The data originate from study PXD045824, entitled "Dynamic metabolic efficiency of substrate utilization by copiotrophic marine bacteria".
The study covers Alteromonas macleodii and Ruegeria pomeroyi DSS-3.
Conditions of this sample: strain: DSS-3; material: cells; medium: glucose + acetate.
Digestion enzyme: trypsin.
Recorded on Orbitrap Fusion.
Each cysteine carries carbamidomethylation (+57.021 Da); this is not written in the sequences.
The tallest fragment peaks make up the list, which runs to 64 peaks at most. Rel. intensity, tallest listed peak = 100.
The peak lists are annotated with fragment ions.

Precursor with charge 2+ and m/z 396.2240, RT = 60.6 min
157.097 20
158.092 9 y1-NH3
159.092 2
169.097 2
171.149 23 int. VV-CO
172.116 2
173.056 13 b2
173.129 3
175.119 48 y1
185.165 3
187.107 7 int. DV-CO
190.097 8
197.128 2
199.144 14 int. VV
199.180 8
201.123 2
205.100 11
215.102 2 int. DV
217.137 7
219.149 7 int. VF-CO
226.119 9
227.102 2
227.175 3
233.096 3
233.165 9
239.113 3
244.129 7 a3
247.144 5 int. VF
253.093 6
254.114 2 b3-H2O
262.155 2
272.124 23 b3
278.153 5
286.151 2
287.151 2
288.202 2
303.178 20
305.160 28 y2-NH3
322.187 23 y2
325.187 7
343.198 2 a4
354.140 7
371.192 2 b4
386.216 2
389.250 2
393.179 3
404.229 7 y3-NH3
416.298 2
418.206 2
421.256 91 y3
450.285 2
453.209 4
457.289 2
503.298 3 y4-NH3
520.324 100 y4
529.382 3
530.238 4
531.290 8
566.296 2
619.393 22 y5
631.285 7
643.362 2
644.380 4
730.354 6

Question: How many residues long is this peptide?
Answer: The peptide is 7 residues long.

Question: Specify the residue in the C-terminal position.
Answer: R, arginine.

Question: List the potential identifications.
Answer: GDVVVFR
ID confidence: secure

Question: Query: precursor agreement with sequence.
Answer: Calculation gives m/z 396.2241, hence an error of -0.4 ppm.

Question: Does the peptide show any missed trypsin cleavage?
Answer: Zero missed sites.

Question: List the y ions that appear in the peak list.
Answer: y1, y2, y3, y4 and y5.